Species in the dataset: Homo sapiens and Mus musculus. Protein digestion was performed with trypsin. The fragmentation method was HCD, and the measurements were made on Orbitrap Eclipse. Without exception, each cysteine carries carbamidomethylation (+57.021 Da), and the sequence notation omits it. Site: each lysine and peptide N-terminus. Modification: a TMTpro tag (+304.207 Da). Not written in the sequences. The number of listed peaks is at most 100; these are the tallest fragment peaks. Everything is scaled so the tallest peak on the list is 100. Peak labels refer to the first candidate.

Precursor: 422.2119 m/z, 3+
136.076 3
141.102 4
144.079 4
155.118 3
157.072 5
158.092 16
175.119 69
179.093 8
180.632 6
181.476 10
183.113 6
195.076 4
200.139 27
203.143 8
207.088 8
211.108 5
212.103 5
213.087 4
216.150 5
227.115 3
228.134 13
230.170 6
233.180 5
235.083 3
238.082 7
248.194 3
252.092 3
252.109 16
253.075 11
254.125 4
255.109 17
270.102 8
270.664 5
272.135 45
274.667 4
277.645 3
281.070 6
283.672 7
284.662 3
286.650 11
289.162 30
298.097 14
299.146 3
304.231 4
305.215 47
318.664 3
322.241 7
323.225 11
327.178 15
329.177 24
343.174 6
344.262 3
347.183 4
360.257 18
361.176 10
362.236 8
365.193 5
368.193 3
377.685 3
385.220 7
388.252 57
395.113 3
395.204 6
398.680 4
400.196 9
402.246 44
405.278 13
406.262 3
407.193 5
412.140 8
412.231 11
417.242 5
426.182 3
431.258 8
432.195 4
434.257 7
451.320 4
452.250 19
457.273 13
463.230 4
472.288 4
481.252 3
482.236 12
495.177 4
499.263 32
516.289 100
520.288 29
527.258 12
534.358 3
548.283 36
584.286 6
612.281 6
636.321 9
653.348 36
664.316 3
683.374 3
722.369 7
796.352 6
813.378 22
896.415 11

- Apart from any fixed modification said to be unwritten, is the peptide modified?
  Modified: yes (oxidation on M1).

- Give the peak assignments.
  175.119: y1 +R; 289.162: y2 +N; 402.246: y3 +I; 516.289: y4 +N; 653.348: y5 +H; 327.178: y5++; 813.378: y6 +C; 407.193: y6++; 452.250: b1 +M[Oxidation]; 612.281: b2 +C; 432.195: b4++ +HN; 158.092: y1-NH3; 272.135: y2-NH3; 385.220: y3-NH3; 499.263: y4-NH3; 636.321: y5-NH3; 318.664: y5-NH3++; 796.352: y6-NH3; 398.680: y6-NH3++; 548.283: b2-CH4SO; 584.286: a2; 200.139: int NI-CO; 228.134: int NI; 252.109: int HN; 270.102: int CH-CO; 298.097: int CH; 365.193: int HNI; 412.140: int CHN; 305.215: tag ion

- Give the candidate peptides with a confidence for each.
  M[Oxidation]CHNINR
Estimated confidence: very high